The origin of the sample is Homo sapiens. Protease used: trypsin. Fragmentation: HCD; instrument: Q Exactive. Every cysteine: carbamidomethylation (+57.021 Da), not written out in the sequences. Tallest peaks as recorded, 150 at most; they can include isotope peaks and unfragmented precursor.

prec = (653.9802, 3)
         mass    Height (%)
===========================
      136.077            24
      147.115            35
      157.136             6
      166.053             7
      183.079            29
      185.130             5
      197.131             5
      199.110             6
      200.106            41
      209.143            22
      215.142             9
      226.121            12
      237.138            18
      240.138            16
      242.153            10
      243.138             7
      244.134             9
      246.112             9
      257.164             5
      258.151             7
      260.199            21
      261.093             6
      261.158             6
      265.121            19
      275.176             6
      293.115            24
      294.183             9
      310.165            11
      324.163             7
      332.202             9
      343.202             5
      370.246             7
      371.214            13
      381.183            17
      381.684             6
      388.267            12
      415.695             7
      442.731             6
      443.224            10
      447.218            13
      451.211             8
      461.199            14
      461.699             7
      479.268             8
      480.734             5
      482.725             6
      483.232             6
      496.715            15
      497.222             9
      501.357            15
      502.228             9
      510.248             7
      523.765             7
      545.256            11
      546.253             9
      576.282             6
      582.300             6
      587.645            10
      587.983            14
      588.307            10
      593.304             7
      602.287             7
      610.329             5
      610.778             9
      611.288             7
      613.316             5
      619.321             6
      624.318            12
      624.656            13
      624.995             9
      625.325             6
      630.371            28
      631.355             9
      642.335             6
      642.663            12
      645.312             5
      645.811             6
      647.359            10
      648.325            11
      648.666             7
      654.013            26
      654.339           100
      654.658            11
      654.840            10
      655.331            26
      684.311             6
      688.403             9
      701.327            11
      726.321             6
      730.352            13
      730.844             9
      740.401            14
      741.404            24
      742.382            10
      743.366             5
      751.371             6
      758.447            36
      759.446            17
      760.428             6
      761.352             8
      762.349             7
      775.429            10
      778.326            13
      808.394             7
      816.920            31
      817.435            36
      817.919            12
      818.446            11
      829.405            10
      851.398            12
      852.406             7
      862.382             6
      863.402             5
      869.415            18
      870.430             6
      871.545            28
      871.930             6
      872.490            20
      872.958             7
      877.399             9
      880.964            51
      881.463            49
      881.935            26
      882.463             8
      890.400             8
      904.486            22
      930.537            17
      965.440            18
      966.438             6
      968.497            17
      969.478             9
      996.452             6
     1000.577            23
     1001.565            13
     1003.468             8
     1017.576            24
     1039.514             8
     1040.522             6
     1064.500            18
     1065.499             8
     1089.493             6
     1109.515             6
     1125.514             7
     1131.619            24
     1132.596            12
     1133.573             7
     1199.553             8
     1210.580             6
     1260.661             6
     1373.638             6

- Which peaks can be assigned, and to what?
  y1+ 147.115, a2+ 209.143, b2+ 237.138, y4++ 240.138, y2-H2O+ 257.164, y2-NH3+ 258.151, y2+ 275.176, b5++ 324.163, b3-H2O+ 332.202, b6++ 381.183, b6++ iso1 381.684, b7++ 461.199, b7++ iso1 461.699, y4+ 479.268, b8++ 496.715, b4+ 510.248, y5-NH3+ 576.282, y5+ 593.304, b10++ 610.778, b11++ 684.311, b6+ 761.352, b6+ iso1 762.349, y7-H2O+ 851.398, y7-H2O+ iso1 852.406, y14++ 862.382, y7+ 869.415, y8+ 968.497, y9+ 1039.514, y9+ iso1 1040.522, y10+ 1199.553

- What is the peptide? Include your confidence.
  HVLCHNCAVEFNFGQK
Est. probability: 99%

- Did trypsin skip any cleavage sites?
  None were missed.